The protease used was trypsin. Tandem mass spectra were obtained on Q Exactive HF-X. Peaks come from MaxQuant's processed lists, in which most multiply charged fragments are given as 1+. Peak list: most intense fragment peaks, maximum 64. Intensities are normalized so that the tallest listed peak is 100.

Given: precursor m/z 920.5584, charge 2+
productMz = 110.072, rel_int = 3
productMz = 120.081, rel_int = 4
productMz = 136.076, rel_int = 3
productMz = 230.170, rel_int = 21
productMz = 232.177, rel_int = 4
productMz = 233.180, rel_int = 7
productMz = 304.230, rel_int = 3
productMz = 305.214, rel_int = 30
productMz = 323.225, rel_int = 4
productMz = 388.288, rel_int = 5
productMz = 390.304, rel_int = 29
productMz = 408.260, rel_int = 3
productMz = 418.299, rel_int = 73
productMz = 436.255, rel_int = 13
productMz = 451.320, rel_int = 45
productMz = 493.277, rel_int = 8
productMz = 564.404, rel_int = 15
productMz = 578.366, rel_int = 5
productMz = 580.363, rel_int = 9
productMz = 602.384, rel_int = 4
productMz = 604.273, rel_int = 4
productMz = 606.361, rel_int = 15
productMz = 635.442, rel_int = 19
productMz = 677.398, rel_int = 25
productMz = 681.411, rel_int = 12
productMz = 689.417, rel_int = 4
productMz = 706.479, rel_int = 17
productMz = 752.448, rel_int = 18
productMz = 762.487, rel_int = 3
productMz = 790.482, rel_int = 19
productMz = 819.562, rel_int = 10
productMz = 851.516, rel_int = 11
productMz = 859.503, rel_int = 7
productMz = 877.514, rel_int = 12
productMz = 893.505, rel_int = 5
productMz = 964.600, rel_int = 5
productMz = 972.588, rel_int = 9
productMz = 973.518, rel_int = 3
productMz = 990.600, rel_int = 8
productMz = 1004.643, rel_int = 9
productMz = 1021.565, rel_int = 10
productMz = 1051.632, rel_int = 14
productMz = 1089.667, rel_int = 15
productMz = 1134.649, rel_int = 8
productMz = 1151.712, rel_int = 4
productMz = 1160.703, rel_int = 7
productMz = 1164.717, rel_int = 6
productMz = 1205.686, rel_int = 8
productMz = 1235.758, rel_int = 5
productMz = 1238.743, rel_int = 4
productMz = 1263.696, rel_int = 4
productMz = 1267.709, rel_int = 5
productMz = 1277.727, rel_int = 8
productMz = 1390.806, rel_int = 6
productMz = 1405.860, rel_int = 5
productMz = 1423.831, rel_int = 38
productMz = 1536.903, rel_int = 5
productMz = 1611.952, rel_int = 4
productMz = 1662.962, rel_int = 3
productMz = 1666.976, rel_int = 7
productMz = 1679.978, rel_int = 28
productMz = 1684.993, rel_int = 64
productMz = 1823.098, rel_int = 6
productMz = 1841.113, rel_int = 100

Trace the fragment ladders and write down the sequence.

The precursor, m/z 920.5584 with charge state 2+, has neutral mass 1839.102 Da.

Stepping through the y ions from the C-terminus, beginning from water plus a proton (19.018):
y1 451.320: +432.302 = K(+304.21)
y2 564.404: +113.084 = L/I
y3 635.442: +71.038 = A
y4 706.479: +71.037 = A
y5 819.562: +113.083 = L/I
y7 1004.643: +185.081 = a gap (could be A + N, or G + Q, in either order)
y8 1151.712: +147.069 = F
y9 1238.743: +87.031 = S
Delta (MH+ - last y): 601.37 = residues left unassigned

Reading the b ions from the N-terminus, with a proton (1.007) as the start:
b1 418.299: +417.292 = L/I with the terminal +304.21
b3 602.384: +184.085 = a gap (could be P + S, in either order)
b4 689.417: +87.033 = S
b6 893.505: +204.088 = a gap (could be F + G, in either order)
b7 1021.565: +128.060 = Q
b8 1134.649: +113.084 = L/I
b9 1205.686: +71.037 = A
From the end of the b ladder to the whole peptide (MH+, less water): 616.41 = residues left unassigned

The complement of y 1004.643 lies 57.03 from b 893.505: G

From these steps alone: [TMTpro]-L[184.085 Da]SFGQLAALK[TMTpro]. Leu and Ile weigh the same, so both are written L.

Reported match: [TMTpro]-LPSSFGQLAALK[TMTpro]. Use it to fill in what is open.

184.085 = PS (calculated 184.085)
Whole peptide: calculated 1839.112 Da, measured 1839.102.

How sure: 90%
Peak annotations: y1+ = 451.32; y2+ = 564.40; y3+ = 635.44; y4+ = 706.48; y5+ = 819.56; y7+ = 1004.64; y8+ = 1151.71; y9+ = 1238.74; b1+ = 418.30; b3+ = 602.38; b4+ = 689.42; b6+ = 893.51; b7+ = 1021.57; b8+ = 1134.65; b9+ = 1205.69; a1+ = 390.30; int(PSSFGQ) = 604.27; imm F = 120.08; whole tag = 305.21